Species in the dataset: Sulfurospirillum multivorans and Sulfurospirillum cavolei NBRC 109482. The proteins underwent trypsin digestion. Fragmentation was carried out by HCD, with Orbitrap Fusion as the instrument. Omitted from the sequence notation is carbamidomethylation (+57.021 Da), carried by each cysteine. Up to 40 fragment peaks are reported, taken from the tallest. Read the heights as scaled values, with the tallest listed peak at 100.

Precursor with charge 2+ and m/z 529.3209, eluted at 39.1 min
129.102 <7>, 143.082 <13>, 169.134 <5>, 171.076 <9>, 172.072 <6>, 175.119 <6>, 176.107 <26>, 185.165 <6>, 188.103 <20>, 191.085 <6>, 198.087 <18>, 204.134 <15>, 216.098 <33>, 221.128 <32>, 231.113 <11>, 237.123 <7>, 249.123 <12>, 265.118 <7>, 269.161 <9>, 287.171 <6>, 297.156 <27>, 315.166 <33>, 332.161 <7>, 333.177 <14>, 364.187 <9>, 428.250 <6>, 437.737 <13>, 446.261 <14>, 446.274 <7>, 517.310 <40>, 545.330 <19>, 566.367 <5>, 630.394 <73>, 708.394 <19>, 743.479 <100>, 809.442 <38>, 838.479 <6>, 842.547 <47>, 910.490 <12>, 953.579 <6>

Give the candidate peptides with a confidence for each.
NTVILATVAR (very high, 99%)

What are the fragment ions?
175.119 = y1, 446.274 = y4, 517.310 = y5, 630.394 = y6, 743.479 = y7, 842.547 = y8, 216.098 = b2, 315.166 = b3, 428.250 = b4, 198.087 = b2-H2O, 297.156 = b3-H2O, 188.103 = a2, 287.171 = a3